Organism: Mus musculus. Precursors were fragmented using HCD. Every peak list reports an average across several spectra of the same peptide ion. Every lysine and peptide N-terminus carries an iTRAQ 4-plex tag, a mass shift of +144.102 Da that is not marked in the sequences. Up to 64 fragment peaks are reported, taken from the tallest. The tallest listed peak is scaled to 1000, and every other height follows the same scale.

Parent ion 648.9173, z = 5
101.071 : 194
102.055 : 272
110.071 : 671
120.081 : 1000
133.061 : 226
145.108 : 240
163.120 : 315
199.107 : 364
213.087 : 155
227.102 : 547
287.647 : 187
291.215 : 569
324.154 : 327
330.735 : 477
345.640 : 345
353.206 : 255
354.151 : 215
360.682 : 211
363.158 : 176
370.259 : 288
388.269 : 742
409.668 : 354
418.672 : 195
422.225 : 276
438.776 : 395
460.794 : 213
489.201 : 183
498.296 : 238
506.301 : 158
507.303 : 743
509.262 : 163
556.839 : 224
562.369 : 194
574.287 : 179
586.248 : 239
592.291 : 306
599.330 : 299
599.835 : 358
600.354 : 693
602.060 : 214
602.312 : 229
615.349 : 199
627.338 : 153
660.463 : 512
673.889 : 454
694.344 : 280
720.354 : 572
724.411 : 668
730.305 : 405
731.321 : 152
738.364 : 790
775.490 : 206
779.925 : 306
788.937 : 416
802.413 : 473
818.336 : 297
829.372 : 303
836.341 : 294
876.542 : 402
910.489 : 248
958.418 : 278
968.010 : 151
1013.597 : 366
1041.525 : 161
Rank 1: AHS(+79.97)STQPPEFDSGVETFSVHTDKPK (0.65) / AHSS(+79.97)TQPPEFDSGVETFSVHTDKPK (0.25)
Source protein: Tight junction protein 1 (Tjp1, P39447)
Peak assignments (top candidate):
  120.08 F immonium
  738.36 b6-98
  507.30 y6(2+)
  388.27 y2
  600.35 y8(2+)
  110.07 H immonium
  724.41 y10(2+)
  291.22 y1
  227.10 int PE
  660.46 y3
  330.74 y3(2+)
  802.41 y19(3+)
  673.89 y9(2+)
  788.94 y11(2+)
  876.54 y5
  438.78 y5(2+)
  1013.60 y6
  199.11 int PE-28
  409.67 b6-18(2+)
  345.64 b5-18(2+)
  324.15 int PPE
  779.93 y11-18(2+)
  818.34 b6-18
  836.34 b6
  370.26 y2-18
  422.23 b3-98
  102.06 E immonium
  353.21 b2
  910.49 y14(2+)
  145.11 intact tag
  586.25 int PPEFD
  498.30 y6-18(2+)
  556.84 y7(2+)
  775.49 y4
  418.67 b6(2+)
  101.07 Q immonium
  489.20 int PEFD
  509.26 b4-98
  968.01 y15(2+)